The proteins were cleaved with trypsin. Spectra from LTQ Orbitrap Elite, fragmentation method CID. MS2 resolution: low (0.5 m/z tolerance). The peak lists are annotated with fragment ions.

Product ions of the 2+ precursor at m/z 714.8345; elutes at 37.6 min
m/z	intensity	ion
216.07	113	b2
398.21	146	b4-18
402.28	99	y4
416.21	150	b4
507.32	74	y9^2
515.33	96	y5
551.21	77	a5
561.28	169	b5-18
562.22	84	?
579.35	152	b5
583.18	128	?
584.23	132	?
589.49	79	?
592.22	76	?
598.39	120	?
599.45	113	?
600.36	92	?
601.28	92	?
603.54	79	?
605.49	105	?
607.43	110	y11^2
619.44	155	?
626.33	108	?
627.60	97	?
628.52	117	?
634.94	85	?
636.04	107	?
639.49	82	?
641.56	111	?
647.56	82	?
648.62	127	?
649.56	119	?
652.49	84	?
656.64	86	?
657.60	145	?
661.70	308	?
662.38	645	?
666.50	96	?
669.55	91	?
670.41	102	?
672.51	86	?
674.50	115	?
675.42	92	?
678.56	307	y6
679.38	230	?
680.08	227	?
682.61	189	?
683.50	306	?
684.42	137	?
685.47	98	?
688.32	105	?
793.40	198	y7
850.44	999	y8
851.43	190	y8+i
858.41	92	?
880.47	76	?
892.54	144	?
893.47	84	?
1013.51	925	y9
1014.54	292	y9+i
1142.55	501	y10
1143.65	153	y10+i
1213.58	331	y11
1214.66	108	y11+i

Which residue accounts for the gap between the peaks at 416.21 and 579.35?
Observed difference: 163.14. Matching residue: tyrosine (Y). Residue mass: 163.06.

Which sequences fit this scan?
1. NTAEYGDYITGPK (0.99)

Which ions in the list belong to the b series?
b2, b4 and b5.

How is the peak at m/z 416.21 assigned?
That peak, m/z 416.21, is b4: the first 4 residues (NTAE), charge 1+.

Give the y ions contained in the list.
y4, y5, y6, y7, y8, y9, y10 and y11.